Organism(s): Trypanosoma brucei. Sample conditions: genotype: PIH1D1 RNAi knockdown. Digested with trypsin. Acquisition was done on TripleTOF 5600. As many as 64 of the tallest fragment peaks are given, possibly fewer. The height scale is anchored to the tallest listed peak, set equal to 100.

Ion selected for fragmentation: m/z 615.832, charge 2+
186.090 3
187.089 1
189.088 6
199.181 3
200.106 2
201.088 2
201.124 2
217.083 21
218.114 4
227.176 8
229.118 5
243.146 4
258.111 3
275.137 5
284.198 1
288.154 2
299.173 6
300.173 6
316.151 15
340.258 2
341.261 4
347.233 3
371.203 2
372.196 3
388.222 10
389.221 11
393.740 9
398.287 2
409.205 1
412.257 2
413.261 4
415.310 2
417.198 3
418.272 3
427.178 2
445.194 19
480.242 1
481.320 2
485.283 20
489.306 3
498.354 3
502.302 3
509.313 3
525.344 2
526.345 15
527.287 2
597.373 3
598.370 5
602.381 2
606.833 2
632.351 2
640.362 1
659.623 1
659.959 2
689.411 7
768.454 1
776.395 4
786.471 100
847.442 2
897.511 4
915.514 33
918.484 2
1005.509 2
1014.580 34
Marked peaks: 189.088: a2, 201.124: int. SL, 217.083: b2, 229.118: int. EV, 288.154: a3, 316.151: b3, 347.233: y3, 393.740: y8++, 417.198: a4, 418.272: y4, 427.178: b4-H2O, 445.194: b4, 489.306: y5, 527.287: int. PSLAAS, 602.381: y6, 606.833: precursor-H2O++, 689.411: y7, 768.454: y8-H2O, 786.471: y8, 897.511: y9-H2O, 915.514: y9, 1014.580: y10
Candidate: SEVEPSLAASLK (prob. 99%)
Mods: none | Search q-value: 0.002 | Residues whose order the peaks leave open: S1-E2, S10-K12